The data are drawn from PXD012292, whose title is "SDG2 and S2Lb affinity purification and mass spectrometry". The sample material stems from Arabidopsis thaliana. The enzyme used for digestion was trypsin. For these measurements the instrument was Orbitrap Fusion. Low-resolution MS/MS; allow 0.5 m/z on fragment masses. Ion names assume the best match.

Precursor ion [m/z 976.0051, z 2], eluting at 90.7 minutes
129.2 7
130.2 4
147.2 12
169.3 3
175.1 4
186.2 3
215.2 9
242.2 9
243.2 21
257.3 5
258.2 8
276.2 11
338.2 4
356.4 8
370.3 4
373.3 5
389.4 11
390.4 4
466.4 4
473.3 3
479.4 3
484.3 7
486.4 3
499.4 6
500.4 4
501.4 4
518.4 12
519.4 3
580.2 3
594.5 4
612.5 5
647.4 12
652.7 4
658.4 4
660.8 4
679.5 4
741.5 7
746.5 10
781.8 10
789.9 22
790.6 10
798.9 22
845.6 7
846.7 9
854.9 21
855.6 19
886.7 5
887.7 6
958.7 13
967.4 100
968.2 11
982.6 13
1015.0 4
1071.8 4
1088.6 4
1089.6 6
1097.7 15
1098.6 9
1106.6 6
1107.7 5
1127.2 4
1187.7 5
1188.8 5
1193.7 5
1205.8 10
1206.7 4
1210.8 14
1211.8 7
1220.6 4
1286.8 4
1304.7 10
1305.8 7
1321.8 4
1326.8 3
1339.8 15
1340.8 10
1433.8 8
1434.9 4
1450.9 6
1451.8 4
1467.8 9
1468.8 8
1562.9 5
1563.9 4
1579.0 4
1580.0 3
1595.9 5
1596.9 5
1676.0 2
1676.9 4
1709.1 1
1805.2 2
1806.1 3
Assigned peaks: 147.2 y1 +K; 276.2 y2 +E; 389.4 y3 +L; 518.4 y4 +E; 647.4 y5 +E; 746.5 y6 +V; 845.6 y7 +V; 982.6 y8 +H; 1097.7 y9 +D; 1210.8 y10 +L; 1339.8 y11 +E; 1467.8 y12 +Q; 1595.9 y13 +Q; 798.9 y13(2+); 1709.1 y14 +I; 854.9 y14(2+); 243.2 b2 +EL; 356.4 b3 +I; 484.3 b4 +Q; 612.5 b5 +Q; 741.5 b6 +E; 1106.6 b9 +LDH; 1205.8 b10 +V; 1304.7 b11 +V; 1433.8 b12 +E; 1562.9 b13 +E; 1676.0 b14 +L; 129.2 y1-H2O; 258.2 y2-H2O; 501.4 y4-NH3; 1193.7 y10-NH3; 1321.8 y11-H2O; 1450.9 y12-NH3; 1579.0 y13-NH3; 466.4 b4-H2O; 594.5 b5-H2O; 1088.6 b9-H2O; 1089.6 b9-NH3; 1187.7 b10-H2O; 1286.8 b11-H2O; 215.2 a2; 967.4 p-H2O(2+); 390.4 y3 iso1; 519.4 y4 iso1; 1098.6 y9 iso1; 1107.7 b9 iso1; 1206.7 b10 iso1; 1211.8 y10 iso1; 1305.8 b11 iso1; 1340.8 y11 iso1; 1434.9 b12 iso1; 1451.8 y12-NH3 iso1; 1468.8 y12 iso1; 1563.9 b13 iso1; 1580.0 y13-NH3 iso1; 1596.9 y13 iso1
Top candidate: ELIQQELDHVVEELEK (99%)
Modified residues: none
Calculated monoisotopic mass: 1949.9946 Da
Precursor error: +0.5 ppm
Matched intensity: 71%
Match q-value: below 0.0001
Protein's organism: Arabidopsis thaliana